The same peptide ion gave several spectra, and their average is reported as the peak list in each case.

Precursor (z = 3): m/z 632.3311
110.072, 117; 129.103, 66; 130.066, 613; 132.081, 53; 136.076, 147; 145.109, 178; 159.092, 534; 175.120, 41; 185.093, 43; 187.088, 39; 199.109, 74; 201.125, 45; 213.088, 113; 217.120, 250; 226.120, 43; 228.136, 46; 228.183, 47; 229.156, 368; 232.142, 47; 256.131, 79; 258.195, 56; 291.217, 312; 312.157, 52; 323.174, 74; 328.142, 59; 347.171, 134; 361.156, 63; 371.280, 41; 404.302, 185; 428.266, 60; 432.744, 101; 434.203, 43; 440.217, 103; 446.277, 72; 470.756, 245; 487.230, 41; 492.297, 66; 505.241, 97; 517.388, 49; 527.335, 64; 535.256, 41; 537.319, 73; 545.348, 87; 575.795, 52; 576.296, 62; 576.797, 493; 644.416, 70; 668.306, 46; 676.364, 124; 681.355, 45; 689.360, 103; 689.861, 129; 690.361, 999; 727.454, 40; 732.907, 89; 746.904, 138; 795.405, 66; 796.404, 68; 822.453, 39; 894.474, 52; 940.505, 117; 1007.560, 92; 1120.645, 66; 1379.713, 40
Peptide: [+144.1021]-SDSAYK[+144.1021]PDLNIWTP (confidence 0.99)
Modifications: an iTRAQ 4-plex tag on the N-terminus and an iTRAQ 4-plex tag on K6
Monoisotopic mass: 1893.9716 Da
Protein match: Probable inorganic pyrophosphatase (MAL3P6.3, O77392)
Protein positions: 367-380
Taxon: Plasmodium falciparum
Order not fixed by the main ion series: P7-D8, L9-N10, T13-P14
Fragment assignments:
110.072, 117 [unassigned]; 129.103, 66 [unassigned]; 130.066, 613 [unassigned]; 132.081, 53 [unassigned]; 136.076, 147 [Imm-Y]; 145.109, 178 [whole tag]; 159.092, 534 [Imm-W]; 175.120, 41 [unassigned]; 185.093, 43 [internal PD-28]; 187.088, 39 [unassigned]; 199.109, 74 [y2-18]; 201.125, 45 [unassigned]; 213.088, 113 [internal PD]; 217.120, 250 [y2]; 226.120, 43 [unassigned]; 228.136, 46 [internal LN]; 228.183, 47 [unassigned]; 229.156, 368 [unassigned]; 232.142, 47 [b1]; 256.131, 79 [unassigned]; 258.195, 56 [unassigned]; 291.217, 312 [unassigned]; 312.157, 52 [unassigned]; 323.174, 74 [unassigned]; 328.142, 59 [unassigned]; 347.171, 134 [b2]; 361.156, 63 [unassigned]; 371.280, 41 [unassigned]; 404.302, 185 [unassigned]; 428.266, 60 [unassigned]; 432.744, 101 [unassigned]; 434.203, 43 [b3]; 440.217, 103 [internal PDLN]; 446.277, 72 [unassigned]; 470.756, 245 [b6^2]; 487.230, 41 [b4-18]; 492.297, 66 [unassigned]; 505.241, 97 [b4]; 517.388, 49 [unassigned]; 527.335, 64 [unassigned]; 535.256, 41 [unassigned]; 537.319, 73 [unassigned]; 545.348, 87 [unassigned]; 575.795, 52 [unassigned]; 576.296, 62 [unassigned]; 576.797, 493 [b8^2]; 644.416, 70 [unassigned]; 668.306, 46 [b5]; 676.364, 124 [unassigned]; 681.355, 45 [b10-18^2]; 689.360, 103 [unassigned]; 689.861, 129 [unassigned]; 690.361, 999 [b10^2]; 727.454, 40 [unassigned]; 732.907, 89 [unassigned]; 746.904, 138 [b11^2]; 795.405, 66 [unassigned]; 796.404, 68 [unassigned]; 822.453, 39 [unassigned]; 894.474, 52 [unassigned]; 940.505, 117 [b6]; 1007.560, 92 [unassigned]; 1120.645, 66 [unassigned]; 1379.713, 40 [b10]

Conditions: Species of origin: Plasmodium falciparum. Peptides were fragmented with HCD.